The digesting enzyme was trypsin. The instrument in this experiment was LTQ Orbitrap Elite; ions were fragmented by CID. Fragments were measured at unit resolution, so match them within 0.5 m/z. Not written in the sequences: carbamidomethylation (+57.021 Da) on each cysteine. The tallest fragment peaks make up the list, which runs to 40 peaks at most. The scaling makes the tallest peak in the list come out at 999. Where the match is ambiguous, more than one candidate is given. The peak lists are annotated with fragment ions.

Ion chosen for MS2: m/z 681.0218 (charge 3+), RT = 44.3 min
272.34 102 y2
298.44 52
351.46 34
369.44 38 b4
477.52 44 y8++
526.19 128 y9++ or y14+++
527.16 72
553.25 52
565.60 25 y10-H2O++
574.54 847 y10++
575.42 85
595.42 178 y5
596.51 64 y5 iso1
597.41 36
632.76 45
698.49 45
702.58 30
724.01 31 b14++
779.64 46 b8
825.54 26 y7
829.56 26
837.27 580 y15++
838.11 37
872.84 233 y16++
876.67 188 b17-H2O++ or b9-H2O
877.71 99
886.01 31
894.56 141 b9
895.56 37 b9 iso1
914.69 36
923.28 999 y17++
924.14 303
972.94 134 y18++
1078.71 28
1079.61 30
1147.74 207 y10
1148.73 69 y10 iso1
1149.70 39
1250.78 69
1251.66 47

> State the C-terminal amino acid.
That is arginine (R).

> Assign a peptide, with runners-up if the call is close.
PVTAPAELDPPKTEPPEPR 0.99

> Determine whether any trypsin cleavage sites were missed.
Yes, 1; the enzyme did not cut after K12.

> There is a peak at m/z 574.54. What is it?
Identity of m/z 574.54: y10++ - the last 10 residues (PPKTEPPEPR), charge 2+.